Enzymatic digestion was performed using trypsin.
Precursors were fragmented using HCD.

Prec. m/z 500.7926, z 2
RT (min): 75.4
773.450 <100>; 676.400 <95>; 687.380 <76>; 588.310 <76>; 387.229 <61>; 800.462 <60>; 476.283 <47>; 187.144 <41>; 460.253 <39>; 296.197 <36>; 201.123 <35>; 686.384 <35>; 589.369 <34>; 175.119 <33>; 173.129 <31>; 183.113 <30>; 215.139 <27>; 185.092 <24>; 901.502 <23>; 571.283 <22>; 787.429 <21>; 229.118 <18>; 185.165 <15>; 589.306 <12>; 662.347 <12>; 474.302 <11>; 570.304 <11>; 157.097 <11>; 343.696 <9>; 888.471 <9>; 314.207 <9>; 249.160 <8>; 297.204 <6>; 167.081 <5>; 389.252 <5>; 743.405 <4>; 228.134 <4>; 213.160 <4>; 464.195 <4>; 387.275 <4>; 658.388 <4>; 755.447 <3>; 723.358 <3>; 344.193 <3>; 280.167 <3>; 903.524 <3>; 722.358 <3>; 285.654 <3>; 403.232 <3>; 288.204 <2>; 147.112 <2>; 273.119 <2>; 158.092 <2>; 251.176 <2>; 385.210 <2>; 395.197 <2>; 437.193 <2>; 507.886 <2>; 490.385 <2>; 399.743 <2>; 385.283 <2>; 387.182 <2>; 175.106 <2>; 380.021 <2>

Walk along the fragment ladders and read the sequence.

The precursor at m/z 500.7926 with charge 2+ has a neutral mass of 999.571 Da.

y ladder (C-terminus first), start = water + proton (19.018):
y1 175.119: +156.101 = R
y3 403.232: +228.113 = perhaps D + L/I, or E + V, or M + P (order unknown)
y4 460.253: +57.021 = G
y5 588.310: +128.057 = Q
y6 687.380: +99.070 = V
y7 800.462: +113.082 = L/I
y8 901.502: +101.040 = T
From the last y ion up to MH+: 99.08 = V

In the b series, reading runs from the N-terminus and begins at a proton (1.007):
b2 201.123: +200.116 = perhaps L/I + S, or T + V (order unknown)
b3 314.207: +113.084 = L/I

Sequence with mass gaps: VTLVQG[228.113 Da]R. Any L could be I.

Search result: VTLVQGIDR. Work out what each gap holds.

228.113 Da is ID, whose residues add up to 228.111.
Whole peptide: calculated 999.571 Da, measured 999.571.

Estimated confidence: 0.99
Assignments:
175.119  y1 +R
403.232  y3 +ID
460.253  y4 +G
588.310  y5 +Q
687.380  y6 +V
344.193  y6²⁺
800.462  y7 +L
901.502  y8 +T
201.123  b2 +VT
314.207  b3 +L
158.092  y1-NH3
273.119  y2-NH3
570.304  y5-H2O
571.283  y5-NH3
285.654  y5-H2O²⁺
183.113  b2-H2O
296.197  b3-H2O
173.129  a2
185.165  internal LV-CO
187.144  internal TL-CO
213.160  internal LV
215.139  internal TL
228.134  internal VQ
229.118  internal ID